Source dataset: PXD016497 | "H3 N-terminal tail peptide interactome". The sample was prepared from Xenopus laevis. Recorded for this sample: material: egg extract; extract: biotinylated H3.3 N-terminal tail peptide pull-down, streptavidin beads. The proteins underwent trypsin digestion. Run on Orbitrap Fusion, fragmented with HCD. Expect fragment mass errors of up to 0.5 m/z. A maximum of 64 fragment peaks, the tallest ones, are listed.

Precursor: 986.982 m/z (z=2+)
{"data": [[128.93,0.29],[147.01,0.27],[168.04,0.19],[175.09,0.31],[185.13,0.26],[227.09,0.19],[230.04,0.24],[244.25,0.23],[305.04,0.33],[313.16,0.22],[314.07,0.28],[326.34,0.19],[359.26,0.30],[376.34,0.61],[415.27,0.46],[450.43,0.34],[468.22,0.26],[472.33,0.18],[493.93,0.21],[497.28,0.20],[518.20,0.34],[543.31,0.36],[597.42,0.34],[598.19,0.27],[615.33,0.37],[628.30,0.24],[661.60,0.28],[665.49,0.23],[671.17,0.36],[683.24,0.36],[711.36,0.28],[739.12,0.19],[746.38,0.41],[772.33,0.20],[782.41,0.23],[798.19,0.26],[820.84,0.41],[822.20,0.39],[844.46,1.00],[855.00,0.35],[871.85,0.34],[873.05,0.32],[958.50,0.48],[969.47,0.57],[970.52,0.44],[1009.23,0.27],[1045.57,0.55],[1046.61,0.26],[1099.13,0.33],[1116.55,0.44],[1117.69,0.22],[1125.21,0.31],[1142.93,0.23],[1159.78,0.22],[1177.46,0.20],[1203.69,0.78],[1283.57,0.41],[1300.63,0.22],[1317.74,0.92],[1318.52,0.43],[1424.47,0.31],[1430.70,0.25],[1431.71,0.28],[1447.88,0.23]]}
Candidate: ALETQLNSASNPNDETIR [confident, 99%]
Modified residues: none; Monoisotopic mass: 1971.9498 Da; Cleavages seen: 12 of 17; Stretches of unproven order: A1-L2, P12-D14, E15-I17
Peak identities: y1+ 175.09, b2+ 185.13, b3+ 314.07, b4+ 415.27, y4+ 518.20, b5+ 543.31, y7+ 844.46, y8+ 958.50, y9+ 1045.57, y9+ iso1 1046.61, y10+ 1116.55, y10+ iso1 1117.69, y11+ 1203.69, y12-NH3+ 1300.63, y12+ 1317.74, y13+ 1430.70